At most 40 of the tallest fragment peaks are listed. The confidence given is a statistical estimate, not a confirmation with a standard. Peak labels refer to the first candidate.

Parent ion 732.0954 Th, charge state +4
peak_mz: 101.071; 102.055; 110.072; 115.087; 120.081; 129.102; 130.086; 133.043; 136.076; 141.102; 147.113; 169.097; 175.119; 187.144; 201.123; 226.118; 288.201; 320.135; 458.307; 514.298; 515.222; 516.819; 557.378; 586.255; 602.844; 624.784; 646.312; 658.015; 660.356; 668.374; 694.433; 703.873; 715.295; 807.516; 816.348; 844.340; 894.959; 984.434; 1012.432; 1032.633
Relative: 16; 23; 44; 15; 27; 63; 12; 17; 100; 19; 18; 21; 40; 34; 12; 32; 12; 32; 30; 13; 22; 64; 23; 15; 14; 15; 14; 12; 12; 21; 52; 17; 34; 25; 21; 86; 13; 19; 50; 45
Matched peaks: 101.07: imm Q, 102.06: imm E, 110.07: imm H, 136.08: imm Y, 141.10: internal PA-CO, 169.10: internal PA, 175.12: y1, 226.12: internal PQ, 288.20: y2, 458.31: y4, 515.22: b4, 516.82: y9²⁺, 557.38: y5, 586.26: b5, 602.84: y11²⁺, 660.36: y12²⁺, 694.43: y6, 703.87: y13²⁺, 715.30: b6, 807.52: y7, 816.35: a7, 844.34: b7, 984.43: a9, 1012.43: b9, 1032.63: y9
Call: RNEDAEEPAYGDTASN[+0.9840]GDPQIHVGLLR [very high]
Theoretical neutral mass: 2924.3537 Da; Bonds covered: 15 of 26; From protein: Protein WWC3 (WWC3, Q9ULE0); Order taken from the database: R1-D4, P8-A9, Y10-A14, G17-D18, P19-Q20, G24-L25

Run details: The sample comes from Homo sapiens. Sample details: strain: ZR-75-1; material: cultured breast cancer cells; health: breast carcinoma cell line; method: label-free LC-MS/MS, Q Exactive. Proteins were subjected to digestion with trypsin. The fragmentation method was HCD.